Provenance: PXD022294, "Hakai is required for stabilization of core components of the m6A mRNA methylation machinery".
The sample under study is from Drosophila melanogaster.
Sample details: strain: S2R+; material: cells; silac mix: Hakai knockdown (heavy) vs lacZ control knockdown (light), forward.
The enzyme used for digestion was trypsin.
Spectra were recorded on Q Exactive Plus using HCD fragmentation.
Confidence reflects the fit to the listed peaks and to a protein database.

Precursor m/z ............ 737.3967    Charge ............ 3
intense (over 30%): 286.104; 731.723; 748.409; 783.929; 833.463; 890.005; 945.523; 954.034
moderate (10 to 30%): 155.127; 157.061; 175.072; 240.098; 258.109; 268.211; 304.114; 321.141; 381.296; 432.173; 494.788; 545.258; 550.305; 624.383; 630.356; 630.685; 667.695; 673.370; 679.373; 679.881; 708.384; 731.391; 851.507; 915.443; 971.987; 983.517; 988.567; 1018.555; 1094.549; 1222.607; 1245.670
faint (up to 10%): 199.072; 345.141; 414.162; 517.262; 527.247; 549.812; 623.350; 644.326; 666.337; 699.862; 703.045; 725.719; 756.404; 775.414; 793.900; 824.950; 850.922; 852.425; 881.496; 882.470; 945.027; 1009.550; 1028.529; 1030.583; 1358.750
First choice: SSEQLVAHLEQHNINELLK(+8) (99%)
Formula: C89[13C]6H156N26[15N]2O32 | Calculated monoisotopic mass: 2209.1582 Da | Precursor mass error: +4.5 ppm | Explained intensity: 86% | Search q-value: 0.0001 | Protein's organism: Drosophila melanogaster | Stretches of unproven order: N13-I14
Identified fragments:
833.46	y14^2
890.01	y15^2
783.93	y13^2
748.41	y12^2
954.03	y16^2
731.72	precursor-NH3^3
945.52	y16-NH3^2
286.10	b3-H2O
432.17	b4
915.44	b16^2
851.51	y7
155.13	y1
1018.56	y17^2
971.99	b17^2
731.39	precursor-H2O^3
175.07	b2
545.26	b5
258.11	int. EQ
708.38	y18^3
988.57	y8
679.88	y11^2
679.37	y17^3
240.10	int. EQ-H2O
1245.67	y10
268.21	y2
157.06	b2-H2O
304.11	b3
1222.61	b11
624.38	y5
494.79	y8^2
381.30	y3
550.31	y9-NH3^2
1094.55	b10
644.33	b6
549.81	y9-H2O^2
527.25	b5-H2O
1358.75	y11
1028.53	b18^2
345.14	int. SEQ
414.16	b4-H2O
824.95	y14-NH3^2
850.92	b15^2
793.90	b14^2
517.26	a5
881.50	y15-NH3^2
945.03	y16-H2O^2
1009.55	y17-H2O^2
775.41	y13-NH3^2
852.43	b8